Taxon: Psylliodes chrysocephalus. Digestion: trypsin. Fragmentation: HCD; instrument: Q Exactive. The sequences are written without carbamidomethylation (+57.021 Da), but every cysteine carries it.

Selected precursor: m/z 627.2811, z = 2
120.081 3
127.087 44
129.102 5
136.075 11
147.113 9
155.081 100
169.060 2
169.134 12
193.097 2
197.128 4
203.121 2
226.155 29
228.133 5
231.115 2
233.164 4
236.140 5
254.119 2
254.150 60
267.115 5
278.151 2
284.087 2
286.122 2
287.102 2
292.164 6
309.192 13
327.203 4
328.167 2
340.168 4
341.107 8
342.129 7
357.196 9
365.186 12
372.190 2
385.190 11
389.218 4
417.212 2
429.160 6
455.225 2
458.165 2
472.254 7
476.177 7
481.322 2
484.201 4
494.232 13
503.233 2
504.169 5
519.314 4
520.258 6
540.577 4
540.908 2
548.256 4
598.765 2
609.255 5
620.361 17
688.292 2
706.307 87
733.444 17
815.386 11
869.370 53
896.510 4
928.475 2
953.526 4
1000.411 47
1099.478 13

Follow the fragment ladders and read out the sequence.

The neutral mass calculated from the precursor m/z 627.2811 and charge 2+ is 1252.548 Da.

Stepping through the y ions from the C-terminus, beginning from water plus a proton (19.018):
y1 147.113: +128.095 = K
y2 278.151: +131.038 = M
y3 365.186: +87.035 = S
y4 494.232: +129.046 = E
y5 609.255: +115.023 = D
y6 706.307: +97.052 = P
y7 869.370: +163.063 = Y
y8 1000.411: +131.041 = M
y9 1099.478: +99.067 = V
MH+ - last y ion: 154.08 = a mass that would fit G + P

The b-ion series, read from the N-terminus, with a start of 1.007 (one proton):
b2 155.081: +154.074 = a mass that would fit G + P
b3 254.150: +99.069 = V
b4 385.190: +131.040 = M
b5 548.256: +163.066 = Y

These steps get as far as <gap 154.074>VMYPDESMK, leaving the gaps open.

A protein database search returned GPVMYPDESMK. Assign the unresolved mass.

Gap 154.074 -> GP (154.074)
The peptide's calculated mass is 1252.547 Da.

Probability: 99%
Assignments:
147.11 y1
278.15 y2
365.19 y3
494.23 y4
609.26 y5
706.31 y6
869.37 y7
1000.41 y8
1099.48 y9
598.77 y10++
155.08 b2
254.15 b3
385.19 b4
548.26 b5
129.10 y1-H2O
688.29 y6-H2O
236.14 b3-H2O
127.09 a2
226.16 a3
357.20 a4
520.26 a5
169.13 int. PV-CO
197.13 int. PV
203.12 int. VM-CO
231.12 int. VM
328.17 int. PVM
342.13 int. PDE
429.16 int. PDES
136.08 immonium Y
Probably co-isolated: GGIVLPEQAQDK, charge 2, m/z 627.84; its peaks: b3 228.13, b4 327.20, y7 815.39, y8 928.48